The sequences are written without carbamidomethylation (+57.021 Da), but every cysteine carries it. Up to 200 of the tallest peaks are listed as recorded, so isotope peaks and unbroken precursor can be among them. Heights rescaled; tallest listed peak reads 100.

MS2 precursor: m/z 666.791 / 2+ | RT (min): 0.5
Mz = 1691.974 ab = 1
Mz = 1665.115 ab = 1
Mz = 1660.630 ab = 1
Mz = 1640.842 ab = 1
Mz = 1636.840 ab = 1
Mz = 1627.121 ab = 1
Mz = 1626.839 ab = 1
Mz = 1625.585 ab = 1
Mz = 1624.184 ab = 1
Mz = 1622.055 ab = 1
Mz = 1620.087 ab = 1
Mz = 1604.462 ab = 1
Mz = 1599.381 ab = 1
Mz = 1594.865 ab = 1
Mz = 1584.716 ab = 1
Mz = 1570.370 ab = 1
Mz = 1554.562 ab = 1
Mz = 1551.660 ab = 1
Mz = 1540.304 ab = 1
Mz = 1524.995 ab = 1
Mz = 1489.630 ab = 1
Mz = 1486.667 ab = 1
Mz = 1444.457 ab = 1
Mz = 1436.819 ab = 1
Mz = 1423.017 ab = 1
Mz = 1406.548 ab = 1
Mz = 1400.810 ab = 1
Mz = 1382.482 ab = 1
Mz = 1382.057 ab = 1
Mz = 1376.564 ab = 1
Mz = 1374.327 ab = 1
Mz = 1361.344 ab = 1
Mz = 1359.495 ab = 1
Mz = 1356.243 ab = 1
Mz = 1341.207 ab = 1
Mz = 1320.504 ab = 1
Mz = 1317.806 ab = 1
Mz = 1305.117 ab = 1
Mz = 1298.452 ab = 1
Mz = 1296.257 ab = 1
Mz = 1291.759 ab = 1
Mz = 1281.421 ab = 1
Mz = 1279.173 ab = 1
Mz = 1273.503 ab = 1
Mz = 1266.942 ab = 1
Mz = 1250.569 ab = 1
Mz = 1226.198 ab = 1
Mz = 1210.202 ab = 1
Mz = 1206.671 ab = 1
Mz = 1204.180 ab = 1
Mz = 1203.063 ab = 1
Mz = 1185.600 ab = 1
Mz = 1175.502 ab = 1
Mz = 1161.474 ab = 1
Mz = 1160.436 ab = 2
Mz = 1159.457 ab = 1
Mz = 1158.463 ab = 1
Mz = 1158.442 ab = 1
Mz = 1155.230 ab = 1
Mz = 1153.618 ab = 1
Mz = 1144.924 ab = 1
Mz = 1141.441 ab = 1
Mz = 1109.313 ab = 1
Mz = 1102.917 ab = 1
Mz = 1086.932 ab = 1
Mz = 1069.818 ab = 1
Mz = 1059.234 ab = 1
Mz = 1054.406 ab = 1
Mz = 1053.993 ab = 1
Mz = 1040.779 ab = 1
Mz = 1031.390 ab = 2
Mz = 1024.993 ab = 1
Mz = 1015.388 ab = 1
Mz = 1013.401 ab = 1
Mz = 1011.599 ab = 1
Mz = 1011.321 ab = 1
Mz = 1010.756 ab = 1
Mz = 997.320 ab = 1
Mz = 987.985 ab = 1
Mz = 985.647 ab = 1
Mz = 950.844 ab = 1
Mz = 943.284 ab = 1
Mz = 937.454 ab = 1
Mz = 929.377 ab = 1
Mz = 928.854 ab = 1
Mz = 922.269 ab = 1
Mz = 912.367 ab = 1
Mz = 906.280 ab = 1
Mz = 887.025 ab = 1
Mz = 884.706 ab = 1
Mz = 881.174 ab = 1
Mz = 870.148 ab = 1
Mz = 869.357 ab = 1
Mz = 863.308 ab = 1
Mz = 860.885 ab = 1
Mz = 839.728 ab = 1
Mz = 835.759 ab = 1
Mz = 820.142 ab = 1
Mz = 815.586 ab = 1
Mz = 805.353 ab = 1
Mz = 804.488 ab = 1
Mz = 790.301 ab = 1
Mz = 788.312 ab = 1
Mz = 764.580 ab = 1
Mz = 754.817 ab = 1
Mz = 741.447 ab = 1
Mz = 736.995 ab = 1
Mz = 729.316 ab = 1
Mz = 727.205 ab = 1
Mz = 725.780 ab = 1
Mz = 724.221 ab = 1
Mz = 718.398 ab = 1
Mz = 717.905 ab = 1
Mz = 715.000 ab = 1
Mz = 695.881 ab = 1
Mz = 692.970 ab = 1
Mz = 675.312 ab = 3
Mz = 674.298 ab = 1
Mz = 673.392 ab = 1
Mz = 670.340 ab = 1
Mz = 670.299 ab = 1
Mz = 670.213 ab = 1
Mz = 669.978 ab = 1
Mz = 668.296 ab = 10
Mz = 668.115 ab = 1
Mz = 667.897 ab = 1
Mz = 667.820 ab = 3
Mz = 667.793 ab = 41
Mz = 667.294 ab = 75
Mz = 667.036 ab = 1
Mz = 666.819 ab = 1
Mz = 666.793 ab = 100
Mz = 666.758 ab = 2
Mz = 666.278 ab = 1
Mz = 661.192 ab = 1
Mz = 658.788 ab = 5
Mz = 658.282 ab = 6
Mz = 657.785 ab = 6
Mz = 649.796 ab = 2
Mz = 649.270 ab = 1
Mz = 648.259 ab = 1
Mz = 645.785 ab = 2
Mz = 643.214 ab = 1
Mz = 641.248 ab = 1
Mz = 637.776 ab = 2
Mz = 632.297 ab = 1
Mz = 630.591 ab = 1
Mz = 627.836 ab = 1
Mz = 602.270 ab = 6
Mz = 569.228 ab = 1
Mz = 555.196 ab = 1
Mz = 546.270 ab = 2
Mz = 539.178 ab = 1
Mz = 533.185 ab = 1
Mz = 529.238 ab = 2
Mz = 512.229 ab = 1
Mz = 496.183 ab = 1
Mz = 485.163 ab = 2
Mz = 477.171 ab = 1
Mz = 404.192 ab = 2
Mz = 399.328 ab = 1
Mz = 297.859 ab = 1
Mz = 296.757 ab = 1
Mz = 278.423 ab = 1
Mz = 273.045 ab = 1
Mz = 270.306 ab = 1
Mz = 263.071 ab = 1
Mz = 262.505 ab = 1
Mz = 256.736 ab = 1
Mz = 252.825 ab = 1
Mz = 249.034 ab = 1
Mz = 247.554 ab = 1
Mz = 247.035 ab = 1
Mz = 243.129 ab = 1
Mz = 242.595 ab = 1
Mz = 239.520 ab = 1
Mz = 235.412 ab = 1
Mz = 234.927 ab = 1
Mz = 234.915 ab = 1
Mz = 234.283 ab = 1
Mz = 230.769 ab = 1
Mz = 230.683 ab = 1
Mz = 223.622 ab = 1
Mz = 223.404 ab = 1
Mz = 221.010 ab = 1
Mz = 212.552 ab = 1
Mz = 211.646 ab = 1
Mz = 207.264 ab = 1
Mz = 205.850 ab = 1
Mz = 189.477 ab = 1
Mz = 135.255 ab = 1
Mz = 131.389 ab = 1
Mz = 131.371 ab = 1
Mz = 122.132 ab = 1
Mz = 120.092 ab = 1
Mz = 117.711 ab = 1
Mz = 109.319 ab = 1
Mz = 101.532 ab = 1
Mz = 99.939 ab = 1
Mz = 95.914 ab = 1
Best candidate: ERNEEEAANDR 0.85
Modifications: none
Elemental formula: C50H81N19O24
Theoretical neutral mass: 1331.5702 Da
Observed mass: 1331.567 Da
Peak identities:
- parent++, 666.793
- parent++ isotope, 667.294
- parent++ 2nd isotope, 667.793
- b5+, 658.282
- parent-H2O++, 657.785
- y10++, 602.270
- y6+, 675.312
- y5+, 546.270
- y3+, 404.192
- b4+, 529.238
- b5-NH3+, 641.248
- b10+, 1158.463
- b8-NH3+, 912.367
- b10-NH3+, 1141.441

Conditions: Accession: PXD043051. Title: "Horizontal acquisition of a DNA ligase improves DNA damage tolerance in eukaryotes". Organism of origin: Adineta vaga. Experimental condition: material: whole animal soluble protein extract. Digestion of the proteins employed trypsin. MS used: timsTOF Pro.